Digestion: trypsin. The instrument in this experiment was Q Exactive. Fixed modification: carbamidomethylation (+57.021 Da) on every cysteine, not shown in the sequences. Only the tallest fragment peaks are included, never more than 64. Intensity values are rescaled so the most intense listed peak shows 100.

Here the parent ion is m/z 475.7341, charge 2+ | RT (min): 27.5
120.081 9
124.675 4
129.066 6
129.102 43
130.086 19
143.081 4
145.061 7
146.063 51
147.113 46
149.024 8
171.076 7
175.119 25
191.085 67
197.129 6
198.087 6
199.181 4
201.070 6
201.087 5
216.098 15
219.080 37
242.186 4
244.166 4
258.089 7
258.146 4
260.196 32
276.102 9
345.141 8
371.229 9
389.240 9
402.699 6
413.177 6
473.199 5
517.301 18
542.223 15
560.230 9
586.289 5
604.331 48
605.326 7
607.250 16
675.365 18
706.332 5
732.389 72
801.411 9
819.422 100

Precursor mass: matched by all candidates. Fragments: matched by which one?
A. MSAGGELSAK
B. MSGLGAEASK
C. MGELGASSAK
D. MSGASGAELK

D = MSGASGAELK. A count of matched b and y ions gives 5 for A, 6 for B, 2 for C and 10 for D.

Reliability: near certain, 99%
What each peak is: 129.066 int. GA, 129.102 y1-H2O, 130.086 y1-NH3, 145.061 int. SG, 147.113 y1, 191.085 a2, 198.087 int. SGA-H2O, 201.070 b2-H2O, 201.087 int. AE, 216.098 int. SGA, 219.080 b2, 242.186 y2-H2O, 258.089 b3-H2O, 260.196 y2, 276.102 b3, 345.141 int. SGAE, 371.229 y3-H2O, 389.240 y3, 517.301 y5, 604.331 y6, 675.365 y7, 732.389 y8, 801.411 y9-H2O, 819.422 y9